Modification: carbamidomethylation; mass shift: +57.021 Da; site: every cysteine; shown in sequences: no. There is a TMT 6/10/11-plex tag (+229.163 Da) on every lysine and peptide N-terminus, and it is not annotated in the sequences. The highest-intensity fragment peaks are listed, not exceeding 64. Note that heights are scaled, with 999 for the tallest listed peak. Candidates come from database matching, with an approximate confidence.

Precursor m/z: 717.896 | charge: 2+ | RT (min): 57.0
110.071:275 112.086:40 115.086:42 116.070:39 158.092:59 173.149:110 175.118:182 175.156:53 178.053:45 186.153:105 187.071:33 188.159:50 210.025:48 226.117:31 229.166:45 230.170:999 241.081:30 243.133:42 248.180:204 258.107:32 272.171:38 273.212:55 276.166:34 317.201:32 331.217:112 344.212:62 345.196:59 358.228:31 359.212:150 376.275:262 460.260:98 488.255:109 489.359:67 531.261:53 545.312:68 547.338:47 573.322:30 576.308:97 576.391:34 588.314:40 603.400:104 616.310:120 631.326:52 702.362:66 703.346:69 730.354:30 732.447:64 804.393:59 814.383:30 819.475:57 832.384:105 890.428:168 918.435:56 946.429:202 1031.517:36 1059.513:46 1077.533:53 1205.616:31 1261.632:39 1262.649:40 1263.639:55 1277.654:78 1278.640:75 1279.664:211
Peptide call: EEQSENLK
Confidence: near certain, 99%
Modified residues: only the fixed ones
From protein: Protein odr-4 homolog (ODR4, Q5SWX8)
Position in protein: 51-58
Measured neutral mass: 1433.777 Da
Order taken from the database: none
Interpreted peaks:
230.170: whole tag
376.275: y1
946.429: b6
359.212: b1
616.310: b3
331.217: a1
488.255: b2
832.384: b5
603.400: y3
460.260: a2
703.346: b4
489.359: y2
732.447: y4
804.393: a5
819.475: y5
918.435: a6
1059.513: b7
588.314: a3
1031.517: a7
814.383: b5-H2O

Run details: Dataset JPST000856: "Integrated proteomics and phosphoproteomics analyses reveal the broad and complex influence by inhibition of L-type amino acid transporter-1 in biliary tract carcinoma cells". The biological material was derived from Homo sapiens. The proteins were cleaved with trypsin. Instrument | Q Exactive.